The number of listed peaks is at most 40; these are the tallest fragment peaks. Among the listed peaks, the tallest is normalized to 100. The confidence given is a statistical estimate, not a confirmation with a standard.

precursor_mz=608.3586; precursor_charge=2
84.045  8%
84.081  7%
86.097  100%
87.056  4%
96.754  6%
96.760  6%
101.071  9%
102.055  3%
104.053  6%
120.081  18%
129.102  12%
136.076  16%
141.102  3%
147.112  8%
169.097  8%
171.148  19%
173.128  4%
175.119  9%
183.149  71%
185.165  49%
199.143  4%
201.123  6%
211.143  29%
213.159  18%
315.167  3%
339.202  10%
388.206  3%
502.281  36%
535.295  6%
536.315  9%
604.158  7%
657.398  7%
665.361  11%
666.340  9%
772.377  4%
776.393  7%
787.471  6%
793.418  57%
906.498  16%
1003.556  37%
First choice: IVPIQELFTR (confident)
Theoretical neutral mass: 1214.7023 Da
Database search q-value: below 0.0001
Neutral mass: 1214.703 Da
Residues whose order the peaks leave open: I1-V2, L7-T9
Identified fragments:
ion	m/z
Imm-E-H2O	84.05
Imm-L/I	86.10
Imm-Q	101.07
Imm-E	102.06
Imm-F	120.08
y(1)	175.12
internal PI-CO	183.15
a(2)	185.17
internal PI	211.14
b(2)	213.16
internal PIQ	339.20
y(6)-H2O^2	388.21
y(8)^2	502.28
y(4)	536.32
y(5)	665.36
y(6)-NH3	776.39
y(6)	793.42
y(7)	906.50
y(8)	1003.56

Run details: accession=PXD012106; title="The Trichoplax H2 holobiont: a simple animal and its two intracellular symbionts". Sample species: Trichoplax sp. H2. Sample conditions: material: whole animals. Proteolysis: trypsin. Tandem mass spectra were obtained on Q Exactive by means of HCD fragmentation.